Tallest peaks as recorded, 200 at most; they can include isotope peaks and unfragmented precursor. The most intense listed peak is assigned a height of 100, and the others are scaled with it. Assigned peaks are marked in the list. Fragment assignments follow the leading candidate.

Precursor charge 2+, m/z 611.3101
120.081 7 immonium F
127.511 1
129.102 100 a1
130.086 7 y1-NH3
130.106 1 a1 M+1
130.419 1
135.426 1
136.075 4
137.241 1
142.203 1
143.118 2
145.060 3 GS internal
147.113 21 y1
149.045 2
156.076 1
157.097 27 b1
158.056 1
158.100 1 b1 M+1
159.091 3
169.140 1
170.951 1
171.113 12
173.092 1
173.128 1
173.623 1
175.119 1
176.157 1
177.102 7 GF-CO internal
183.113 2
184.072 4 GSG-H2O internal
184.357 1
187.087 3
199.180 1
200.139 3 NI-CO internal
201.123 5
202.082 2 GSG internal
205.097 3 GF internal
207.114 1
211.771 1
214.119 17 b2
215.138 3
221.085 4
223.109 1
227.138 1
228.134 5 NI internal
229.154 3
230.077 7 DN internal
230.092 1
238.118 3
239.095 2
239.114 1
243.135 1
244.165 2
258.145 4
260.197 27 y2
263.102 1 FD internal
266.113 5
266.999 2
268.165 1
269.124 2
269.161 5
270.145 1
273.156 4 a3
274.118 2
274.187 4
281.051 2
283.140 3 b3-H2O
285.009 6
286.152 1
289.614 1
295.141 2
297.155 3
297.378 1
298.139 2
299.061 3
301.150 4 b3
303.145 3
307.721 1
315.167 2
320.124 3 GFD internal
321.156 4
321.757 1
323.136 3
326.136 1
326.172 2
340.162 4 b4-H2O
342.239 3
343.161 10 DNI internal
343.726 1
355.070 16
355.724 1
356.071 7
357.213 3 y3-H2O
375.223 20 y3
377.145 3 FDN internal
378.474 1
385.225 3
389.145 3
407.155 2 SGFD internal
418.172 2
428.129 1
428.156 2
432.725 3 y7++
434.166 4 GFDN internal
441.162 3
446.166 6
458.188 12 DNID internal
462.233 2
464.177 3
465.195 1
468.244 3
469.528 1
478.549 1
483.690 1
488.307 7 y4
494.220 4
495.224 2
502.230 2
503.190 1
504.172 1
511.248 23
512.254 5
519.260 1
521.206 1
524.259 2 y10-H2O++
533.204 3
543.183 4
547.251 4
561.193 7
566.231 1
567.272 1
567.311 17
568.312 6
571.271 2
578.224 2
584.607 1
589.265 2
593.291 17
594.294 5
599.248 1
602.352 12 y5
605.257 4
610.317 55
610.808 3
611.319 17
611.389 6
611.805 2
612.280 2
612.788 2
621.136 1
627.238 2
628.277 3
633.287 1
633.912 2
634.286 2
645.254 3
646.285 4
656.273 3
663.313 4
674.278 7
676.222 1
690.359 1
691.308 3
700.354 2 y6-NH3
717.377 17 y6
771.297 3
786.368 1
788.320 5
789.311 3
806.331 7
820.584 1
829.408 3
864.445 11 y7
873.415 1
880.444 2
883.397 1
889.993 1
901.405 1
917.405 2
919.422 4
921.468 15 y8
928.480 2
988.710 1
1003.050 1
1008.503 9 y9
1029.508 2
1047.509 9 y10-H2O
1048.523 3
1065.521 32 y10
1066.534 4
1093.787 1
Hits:
* (carb)-IGSGFDNIDIK: 0.99
Mods: carbamylation on the N-terminus
Molecular formula: C53H84N14O19
Monoisotopic mass: 1220.6037 Da
Bond coverage: 10 of 10
Protein: C-terminal-binding protein 1 (CTBP1, Q13363)
Organism: Homo sapiens
Neutral mass: 1220.606 Da
Residues whose order the peaks leave open: none

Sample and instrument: The sample originates from Homo sapiens. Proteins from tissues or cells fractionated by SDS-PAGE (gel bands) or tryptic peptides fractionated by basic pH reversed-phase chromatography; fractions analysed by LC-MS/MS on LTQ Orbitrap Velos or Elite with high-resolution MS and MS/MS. Sample conditions: clinical group: histologically normal; time: adult; material: monocytes; extract: basic reversed-phase peptide fractionation; method: basic reversed-phase fractionation, LTQ Orbitrap Elite; fraction: 08. Protein digestion was performed with trypsin. Acquired with HCD fragmentation.